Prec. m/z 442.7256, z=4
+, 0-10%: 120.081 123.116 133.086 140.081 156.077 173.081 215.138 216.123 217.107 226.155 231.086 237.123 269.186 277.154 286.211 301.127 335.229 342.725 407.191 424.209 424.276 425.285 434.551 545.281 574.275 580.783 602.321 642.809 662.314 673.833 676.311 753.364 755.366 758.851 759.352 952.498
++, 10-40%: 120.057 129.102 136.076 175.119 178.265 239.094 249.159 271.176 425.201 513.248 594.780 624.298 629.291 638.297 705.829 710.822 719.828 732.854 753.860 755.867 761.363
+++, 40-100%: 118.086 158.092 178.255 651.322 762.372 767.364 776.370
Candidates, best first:
- LYEYARRHPDYSVV, probability 0.99
Modified residues: none | Formula: C81H118N22O23 | Calculated mass: 1766.8740 Da | Mass error: -0.4 ppm | Intensity explained: 39% | Backbone bonds with an ion: 7 of 13 | Measured neutral mass: 1766.873 Da
What each peak is: 118.086 [y1]; 277.154 [b2]; 952.498 [b7]; 545.281 [b8^2+]; 651.322 [b10^2+]; 434.551 [b10^3+]; 732.854 [b11^2+]; 776.370 [b12^2+]; 642.809 [b10-NH3^2+]; 767.364 [b12-H2O^2+]; 249.159 [a2]; 136.076 [Imm-Y]

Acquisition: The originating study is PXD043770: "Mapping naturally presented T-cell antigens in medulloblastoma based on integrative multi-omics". The specimen is from Homo sapiens. Recorded for this sample: material: brain tumor tissue; clinical group: medulloblastoma; extract: HLA class II immunoprecipitation (Tü39 and L243). Measurement was carried out with no protease digestion. Instrument and fragmentation method: Orbitrap Fusion Lumos, HCD.